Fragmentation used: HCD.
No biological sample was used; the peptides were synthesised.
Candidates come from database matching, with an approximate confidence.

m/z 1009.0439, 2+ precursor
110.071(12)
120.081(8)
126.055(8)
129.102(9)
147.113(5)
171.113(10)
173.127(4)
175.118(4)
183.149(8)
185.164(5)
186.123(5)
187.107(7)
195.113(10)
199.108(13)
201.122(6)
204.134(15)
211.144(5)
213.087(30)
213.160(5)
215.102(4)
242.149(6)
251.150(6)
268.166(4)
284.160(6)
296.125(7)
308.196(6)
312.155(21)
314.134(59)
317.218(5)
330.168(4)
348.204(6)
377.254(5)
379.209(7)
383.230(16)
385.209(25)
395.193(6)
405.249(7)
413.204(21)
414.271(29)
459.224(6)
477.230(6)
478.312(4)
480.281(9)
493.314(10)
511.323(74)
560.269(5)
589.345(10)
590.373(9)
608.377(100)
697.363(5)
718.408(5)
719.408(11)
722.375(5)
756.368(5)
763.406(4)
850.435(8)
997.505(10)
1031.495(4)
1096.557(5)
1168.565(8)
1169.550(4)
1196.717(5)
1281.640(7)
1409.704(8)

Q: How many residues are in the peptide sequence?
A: A total of 19 residues.

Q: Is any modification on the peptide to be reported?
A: No modification to report.

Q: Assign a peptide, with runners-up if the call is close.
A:
#1 TPDVFSSSPLHLQPPPLGK | 0.99

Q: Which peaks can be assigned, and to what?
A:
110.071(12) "immonium H"
120.081(8) "immonium F"
126.055(8) "?"
129.102(9) "y1-H2O+"
147.113(5) "y1+"
171.113(10) "a2+"
173.127(4) "?"
175.118(4) "?"
183.149(8) "internal-PL-CO"
185.164(5) "?"
186.123(5) "y2-H2O+"
187.107(7) "y2-NH3+"
195.113(10) "internal-PP"
199.108(13) "b2+"
201.122(6) "?"
204.134(15) "y2+"
211.144(5) "internal-PL"
213.087(30) "internal-PD"
213.160(5) "?"
215.102(4) "internal-DV"
242.149(6) "internal-LQ"
251.150(6) "internal-LH"
268.166(4) "internal-PLG"
284.160(6) "?"
296.125(7) "b3-H2O+"
308.196(6) "internal-PPL"
312.155(21) "internal-PDV"
314.134(59) "b3+"
317.218(5) "y3+"
330.168(4) "?"
348.204(6) "internal-PLH"
377.254(5) "?"
379.209(7) "internal-HLQ"
383.230(16) "?"
385.209(25) "a4+"
395.193(6) "b4-H2O+"
405.249(7) "internal-PPPL"
413.204(21) "b4+"
414.271(29) "y4+"
459.224(6) "internal-PDVF"
477.230(6) "?"
478.312(4) "?"
480.281(9) "?"
493.314(10) "?"
511.323(74) "y5+"
560.269(5) "b5+"
589.345(10) "internal-PLHLQ"
590.373(9) "?"
608.377(100) "y6+"
697.363(5) "?"
718.408(5) "?"
719.408(11) "y7-NH3+"
722.375(5) "?"
756.368(5) "?"
763.406(4) "?"
850.435(8) "?"
997.505(10) "?"
1031.495(4) "b10+"
1096.557(5) "?"
1168.565(8) "b11+"
1169.550(4) "?"
1196.717(5) "y11+"
1281.640(7) "b12+"
1409.704(8) "b13+"

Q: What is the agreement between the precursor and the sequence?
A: Theory gives m/z 1009.0413; the error is then +2.6 ppm.

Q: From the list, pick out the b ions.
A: b2, b3, b4, b5, b10, b11, b12 and b13.

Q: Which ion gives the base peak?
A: The annotation at m/z 608.377 is y6+, which stands for the last 6 residues (PPPLGK), charge 1+.